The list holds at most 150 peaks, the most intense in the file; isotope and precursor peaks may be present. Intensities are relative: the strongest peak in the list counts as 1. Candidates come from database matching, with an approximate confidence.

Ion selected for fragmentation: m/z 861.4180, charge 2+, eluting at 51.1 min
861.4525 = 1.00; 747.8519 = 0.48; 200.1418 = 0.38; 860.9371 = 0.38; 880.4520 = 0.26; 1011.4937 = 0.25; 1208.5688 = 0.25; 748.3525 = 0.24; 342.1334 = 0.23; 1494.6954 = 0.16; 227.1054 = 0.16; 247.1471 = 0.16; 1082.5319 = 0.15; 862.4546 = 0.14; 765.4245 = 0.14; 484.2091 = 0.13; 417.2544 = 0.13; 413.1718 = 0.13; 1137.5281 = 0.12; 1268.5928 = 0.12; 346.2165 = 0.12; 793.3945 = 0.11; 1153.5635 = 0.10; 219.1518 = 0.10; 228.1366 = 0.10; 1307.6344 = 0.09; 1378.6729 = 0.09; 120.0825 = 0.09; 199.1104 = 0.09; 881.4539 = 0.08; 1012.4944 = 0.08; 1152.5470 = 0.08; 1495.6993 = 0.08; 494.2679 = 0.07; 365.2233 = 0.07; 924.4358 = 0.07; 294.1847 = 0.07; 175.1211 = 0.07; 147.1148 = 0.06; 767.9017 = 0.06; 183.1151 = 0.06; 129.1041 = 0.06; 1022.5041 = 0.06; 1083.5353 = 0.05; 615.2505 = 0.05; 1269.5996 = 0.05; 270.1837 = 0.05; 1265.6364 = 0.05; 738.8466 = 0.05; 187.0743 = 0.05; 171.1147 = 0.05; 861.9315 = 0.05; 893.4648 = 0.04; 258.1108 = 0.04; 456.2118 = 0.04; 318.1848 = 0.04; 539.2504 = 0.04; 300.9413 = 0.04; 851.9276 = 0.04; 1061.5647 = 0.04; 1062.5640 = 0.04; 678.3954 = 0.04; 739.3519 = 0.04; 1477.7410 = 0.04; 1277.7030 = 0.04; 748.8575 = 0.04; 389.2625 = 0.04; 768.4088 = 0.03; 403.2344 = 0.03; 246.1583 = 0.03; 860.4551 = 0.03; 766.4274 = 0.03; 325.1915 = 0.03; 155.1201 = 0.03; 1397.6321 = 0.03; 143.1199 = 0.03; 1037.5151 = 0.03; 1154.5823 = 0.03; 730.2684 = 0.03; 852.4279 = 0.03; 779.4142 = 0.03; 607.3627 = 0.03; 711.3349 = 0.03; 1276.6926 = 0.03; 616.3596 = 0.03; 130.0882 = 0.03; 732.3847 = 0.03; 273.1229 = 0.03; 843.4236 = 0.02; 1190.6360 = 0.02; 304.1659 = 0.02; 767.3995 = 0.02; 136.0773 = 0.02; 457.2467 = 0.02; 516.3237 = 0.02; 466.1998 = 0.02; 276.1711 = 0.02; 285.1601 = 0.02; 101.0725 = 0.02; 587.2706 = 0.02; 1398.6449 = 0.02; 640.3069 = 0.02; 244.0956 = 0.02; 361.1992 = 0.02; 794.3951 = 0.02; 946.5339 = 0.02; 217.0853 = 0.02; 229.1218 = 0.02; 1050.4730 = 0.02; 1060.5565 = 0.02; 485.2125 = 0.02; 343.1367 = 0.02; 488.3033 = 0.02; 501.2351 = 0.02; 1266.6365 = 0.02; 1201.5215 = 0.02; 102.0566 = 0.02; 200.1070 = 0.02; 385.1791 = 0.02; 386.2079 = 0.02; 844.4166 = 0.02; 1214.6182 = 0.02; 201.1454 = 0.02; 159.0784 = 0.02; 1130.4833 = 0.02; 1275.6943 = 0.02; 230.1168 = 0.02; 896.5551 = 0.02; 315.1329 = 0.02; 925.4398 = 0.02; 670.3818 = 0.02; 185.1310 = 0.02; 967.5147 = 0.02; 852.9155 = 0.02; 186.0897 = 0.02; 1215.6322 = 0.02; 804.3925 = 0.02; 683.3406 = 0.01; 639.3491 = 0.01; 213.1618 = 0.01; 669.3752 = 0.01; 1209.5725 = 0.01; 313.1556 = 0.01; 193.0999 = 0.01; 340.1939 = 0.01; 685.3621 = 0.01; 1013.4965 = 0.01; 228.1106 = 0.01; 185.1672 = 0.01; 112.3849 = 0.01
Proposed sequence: NLPEDAAMN(+0.98)SAIEAFK
Confidence: confident
Other candidates: none found
Mods: deamidation on N9; Matched intensity: 47%; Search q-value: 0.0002; Precursor neutral mass: 1720.821 Da; Order taken from the database: A11-I12
Fragment annotation: 147.1148 [y1]; 294.1847 [y2]; 365.2233 [y3]; 494.2679 [y4]; 678.3954 [y6]; 765.4245 [y7]; 880.4520 [y8]; 1011.4937 [y9]; 1082.5319 [y10]; 1153.5635 [y11]; 1268.5928 [y12]; 1397.6321 [y13]; 1494.6954 [y14]; 747.8519 [y14^2]; 804.3925 [y15^2]; 228.1366 [b2]; 325.1915 [b3]; 640.3069 [b6]; 711.3349 [b7]; 129.1041 [y1-H2O]; 130.0882 [y1-NH3]; 738.8466 [y14-H2O^2]; 200.1418 [a2]; 683.3406 [a7]; 159.0784 [int SA]; 185.1310 [int AI]; 187.0743 [int DA]; 199.1104 [int PE-CO]; 227.1054 [int PE]; 258.1108 [int DAA]; 340.1939 [int LPE]; 342.1334 [int PED]; 413.1718 [int PEDA]; 484.2091 [int PEDAA]; 615.2505 [int PEDAAM]; 102.0566 [immonium E]; 120.0825 [immonium F]; 201.1454 [a2+i]; 228.1106 [int PE+i]; 343.1367 [int PED+i]; 485.2125 [int PEDAA+i]; 739.3519 [y14-H2O^2+i]; 748.3525 [y14^2+i]; 748.8575 [y14^2+2i]; 766.4274 [y7+i]; 881.4539 [y8+i]; 1012.4944 [y9+i]; 1013.4965 [y9+2i]; 1083.5353 [y10+i]; 1269.5996 [y12+i]; 1398.6449 [y13+i]; 1495.6993 [y14+i]

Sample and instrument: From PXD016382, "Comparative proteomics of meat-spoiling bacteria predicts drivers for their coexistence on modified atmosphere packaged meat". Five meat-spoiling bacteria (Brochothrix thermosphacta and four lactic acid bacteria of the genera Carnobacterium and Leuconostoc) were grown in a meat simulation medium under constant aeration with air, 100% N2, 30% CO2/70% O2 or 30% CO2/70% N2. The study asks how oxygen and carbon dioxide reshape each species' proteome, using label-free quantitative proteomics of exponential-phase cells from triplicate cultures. Conditions of this sample: material: bacterial cells; medium: meat simulation medium; time: exponential growth phase. The digestion used trypsin. Precursors were fragmented using HCD; instrument: Q Exactive HF-X.